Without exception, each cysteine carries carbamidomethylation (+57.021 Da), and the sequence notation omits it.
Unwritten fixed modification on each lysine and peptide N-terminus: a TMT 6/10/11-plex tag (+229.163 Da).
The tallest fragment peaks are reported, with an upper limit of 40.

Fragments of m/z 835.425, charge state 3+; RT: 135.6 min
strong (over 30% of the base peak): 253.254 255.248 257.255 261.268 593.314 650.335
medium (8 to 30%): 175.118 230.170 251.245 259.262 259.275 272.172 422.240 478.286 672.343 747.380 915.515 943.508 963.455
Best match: TFN(deam)GPPVQEIEVQYSNAQPR, good
Modifications: deamidation on N3 | Elemental formula: C108[13C]4H171N28[15N]O36 | Calculated monoisotopic mass: 2503.2546 Da | Share of listed intensity explained: 53% | Backbone bonds with an ion: 7 of 19 | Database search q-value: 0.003 | Source protein: Neural cell adhesion molecule (MGAL_10B029499, A0A8B6EE91) | Protein's organism: Mytilus galloprovincialis | Measured neutral mass: 2503.253 Da
Fragment matches: y1 = 175.118; y2 = 272.172; y6 = 672.343; b2 = 478.286; b3 = 593.314; b4 = 650.335; b7 = 943.508; a7 = 915.515; int PPVQ = 422.240; tag ion = 230.170

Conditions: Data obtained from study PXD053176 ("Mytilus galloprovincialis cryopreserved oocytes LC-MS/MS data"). The material is from Mytilus galloprovincialis. Sample conditions: material: oocytes; multiplexed conditions: seawater control, DMSO 1.5 M, ethylene glycol 1.5 M, each cryoprotectant with flash freezing or monitored slow freezing; fraction: 3. The digest was prepared with trypsin. Acquisition instrument: LTQ Orbitrap Elite.